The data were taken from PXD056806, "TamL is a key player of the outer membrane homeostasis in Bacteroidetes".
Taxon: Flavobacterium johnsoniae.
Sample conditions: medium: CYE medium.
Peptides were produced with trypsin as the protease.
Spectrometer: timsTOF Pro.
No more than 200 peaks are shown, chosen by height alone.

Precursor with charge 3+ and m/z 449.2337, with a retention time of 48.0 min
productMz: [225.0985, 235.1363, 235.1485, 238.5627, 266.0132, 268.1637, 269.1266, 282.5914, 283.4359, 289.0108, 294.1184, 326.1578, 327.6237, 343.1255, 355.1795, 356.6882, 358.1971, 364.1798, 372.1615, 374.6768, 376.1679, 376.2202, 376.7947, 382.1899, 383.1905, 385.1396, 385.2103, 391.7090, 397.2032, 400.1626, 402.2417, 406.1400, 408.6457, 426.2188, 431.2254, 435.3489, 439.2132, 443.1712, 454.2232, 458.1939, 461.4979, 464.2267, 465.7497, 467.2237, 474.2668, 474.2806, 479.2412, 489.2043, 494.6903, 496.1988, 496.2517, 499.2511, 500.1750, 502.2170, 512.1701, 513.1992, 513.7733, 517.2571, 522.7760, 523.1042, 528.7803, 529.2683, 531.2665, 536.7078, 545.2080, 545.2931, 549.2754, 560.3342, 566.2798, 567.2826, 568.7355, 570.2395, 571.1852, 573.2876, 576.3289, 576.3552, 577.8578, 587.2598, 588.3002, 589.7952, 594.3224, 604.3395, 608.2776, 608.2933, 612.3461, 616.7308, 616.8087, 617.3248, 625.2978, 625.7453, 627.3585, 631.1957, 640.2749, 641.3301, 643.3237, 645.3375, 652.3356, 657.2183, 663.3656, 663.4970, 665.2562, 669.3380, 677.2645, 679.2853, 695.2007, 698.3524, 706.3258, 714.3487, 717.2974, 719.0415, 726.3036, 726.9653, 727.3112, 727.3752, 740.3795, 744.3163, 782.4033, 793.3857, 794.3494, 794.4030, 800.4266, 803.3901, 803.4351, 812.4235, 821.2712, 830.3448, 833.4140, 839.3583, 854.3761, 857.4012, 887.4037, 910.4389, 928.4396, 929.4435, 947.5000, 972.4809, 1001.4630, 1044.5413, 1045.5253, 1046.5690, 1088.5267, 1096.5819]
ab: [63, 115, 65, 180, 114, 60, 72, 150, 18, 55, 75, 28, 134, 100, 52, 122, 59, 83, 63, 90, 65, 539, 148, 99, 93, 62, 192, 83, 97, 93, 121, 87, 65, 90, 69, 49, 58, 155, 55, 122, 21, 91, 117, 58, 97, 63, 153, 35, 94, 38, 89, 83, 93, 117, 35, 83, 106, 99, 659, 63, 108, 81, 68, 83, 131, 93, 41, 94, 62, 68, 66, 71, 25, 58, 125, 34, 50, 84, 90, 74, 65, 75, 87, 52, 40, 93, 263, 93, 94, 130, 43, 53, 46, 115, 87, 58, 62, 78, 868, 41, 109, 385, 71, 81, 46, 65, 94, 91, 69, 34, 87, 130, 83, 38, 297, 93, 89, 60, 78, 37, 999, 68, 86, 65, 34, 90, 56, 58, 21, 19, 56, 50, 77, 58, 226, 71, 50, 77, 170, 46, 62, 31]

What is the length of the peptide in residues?
A total of 13 residues.

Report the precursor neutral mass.
With 1.00728 as the proton mass, (m/z − 1.00728) × 3 = 1344.679 Da.

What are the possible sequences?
{"LGMPFHSSIAASK": "near certain, 99%"}

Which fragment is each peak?
800.43 y8+; 663.37 y7+; 522.78 y10++; 376.22 y4+; 669.34 int PFHSSI; 616.81 y12++; 947.50 y9+; 576.33 y6+; 513.77 y10-H2O++; 382.19 int PFH; 588.30 y11++; 782.40 y8-H2O+; 391.71 y8-H2O++; 1044.54 y10+; 376.17 int MPF; 608.29 y12-NH3++; 857.40 b8+

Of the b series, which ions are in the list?
b8.

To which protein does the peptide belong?
Oxidoreductase (BKM63_16820, A0A1J7BPN5), residues 123 to 135.